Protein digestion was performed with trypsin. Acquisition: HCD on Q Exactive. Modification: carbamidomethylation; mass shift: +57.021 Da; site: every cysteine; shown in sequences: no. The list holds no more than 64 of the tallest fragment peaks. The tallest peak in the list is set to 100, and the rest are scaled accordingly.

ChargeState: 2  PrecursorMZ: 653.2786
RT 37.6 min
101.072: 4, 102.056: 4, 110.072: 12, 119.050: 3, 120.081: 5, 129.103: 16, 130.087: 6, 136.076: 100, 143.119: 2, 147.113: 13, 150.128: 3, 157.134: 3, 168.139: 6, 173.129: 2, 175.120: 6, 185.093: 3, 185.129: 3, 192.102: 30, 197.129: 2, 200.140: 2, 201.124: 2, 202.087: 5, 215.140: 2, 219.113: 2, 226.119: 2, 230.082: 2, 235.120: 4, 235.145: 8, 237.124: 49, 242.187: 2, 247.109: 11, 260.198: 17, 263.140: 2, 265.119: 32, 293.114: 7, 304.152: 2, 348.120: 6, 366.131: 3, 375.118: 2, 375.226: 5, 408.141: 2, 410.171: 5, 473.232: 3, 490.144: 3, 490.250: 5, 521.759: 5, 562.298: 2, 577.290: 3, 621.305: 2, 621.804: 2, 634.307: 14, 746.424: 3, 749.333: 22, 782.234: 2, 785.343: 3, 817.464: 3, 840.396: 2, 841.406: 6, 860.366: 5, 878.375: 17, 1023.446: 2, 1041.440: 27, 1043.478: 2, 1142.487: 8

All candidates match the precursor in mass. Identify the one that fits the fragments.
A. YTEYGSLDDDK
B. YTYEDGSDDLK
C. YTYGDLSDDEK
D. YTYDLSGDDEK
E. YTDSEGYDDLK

YTYEDGSDDLK, listed as B.

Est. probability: 99%
Ions assigned:
147.113	y1
260.198	y2
375.226	y3
490.250	y4
577.290	y5
634.307	y6
749.333	y7
878.375	y8
1041.440	y9
1142.487	y10
265.119	b2
129.103	y1-H2O
130.087	y1-NH3
242.187	y2-H2O
860.366	y8-H2O
247.109	b2-H2O
410.171	b3-H2O
237.124	a2
293.114	internal YE
375.118	internal DGSD
408.141	internal YED
102.056	imm(E)
136.076	imm(Y)